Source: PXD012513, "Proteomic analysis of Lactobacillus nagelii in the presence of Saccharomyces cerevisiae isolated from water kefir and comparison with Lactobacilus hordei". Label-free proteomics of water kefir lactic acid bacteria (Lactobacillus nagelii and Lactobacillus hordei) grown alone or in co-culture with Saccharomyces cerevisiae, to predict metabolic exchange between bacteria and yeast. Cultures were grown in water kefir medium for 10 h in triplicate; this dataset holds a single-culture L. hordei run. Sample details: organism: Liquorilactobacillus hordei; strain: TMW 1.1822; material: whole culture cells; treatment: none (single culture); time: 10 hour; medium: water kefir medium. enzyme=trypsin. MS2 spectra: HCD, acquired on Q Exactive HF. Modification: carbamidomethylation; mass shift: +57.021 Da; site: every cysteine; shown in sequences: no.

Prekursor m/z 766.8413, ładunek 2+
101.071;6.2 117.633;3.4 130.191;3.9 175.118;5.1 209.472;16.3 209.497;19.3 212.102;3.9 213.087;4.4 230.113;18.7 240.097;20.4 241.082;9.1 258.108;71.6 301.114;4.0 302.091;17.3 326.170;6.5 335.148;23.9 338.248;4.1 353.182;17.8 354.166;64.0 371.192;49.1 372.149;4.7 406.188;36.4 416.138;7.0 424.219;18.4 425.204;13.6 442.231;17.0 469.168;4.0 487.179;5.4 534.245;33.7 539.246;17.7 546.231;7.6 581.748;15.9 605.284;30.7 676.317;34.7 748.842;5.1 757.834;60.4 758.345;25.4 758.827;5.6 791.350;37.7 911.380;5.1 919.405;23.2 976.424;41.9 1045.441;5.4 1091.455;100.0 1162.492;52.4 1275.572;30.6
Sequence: QELAN(+0.98)GQDAAQACR (confidence 0.99)
Chemical formula: C59H97N21O25S | Monoisotopic mass: 1531.6685 Da | Matched intensity: 87% | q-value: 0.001 | Precursor neutral mass: 1531.668 Da | Order taken from the database: Q1-E2
Annotated peaks:
m/z 1091.455: y10
m/z 258.108: b2
m/z 354.166: b3-17
m/z 757.834: p-18^2+
m/z 1162.492: y11
m/z 371.192: b3
m/z 976.424: y9
m/z 791.350: y7
m/z 406.188: y3
m/z 676.317: y6
m/z 534.245: y4
m/z 605.284: y5
m/z 1275.572: y12
m/z 335.148: y2
m/z 919.405: y8
m/z 240.097: b2-18
m/z 230.113: a2
m/z 424.219: b4-18
m/z 353.182: b3-18
m/z 539.246: b5-18
m/z 442.231: b4
m/z 581.748: y11^2+
m/z 425.204: b4-17
m/z 241.082: b2-17
m/z 546.231: y10^2+
m/z 416.138: int(N(+0.98)GQD)
m/z 101.071: a1
m/z 911.380: b9-17
m/z 175.118: y1
m/z 372.149: int(AN(+0.98)GQ)
m/z 301.114: int(N(+0.98)GQ)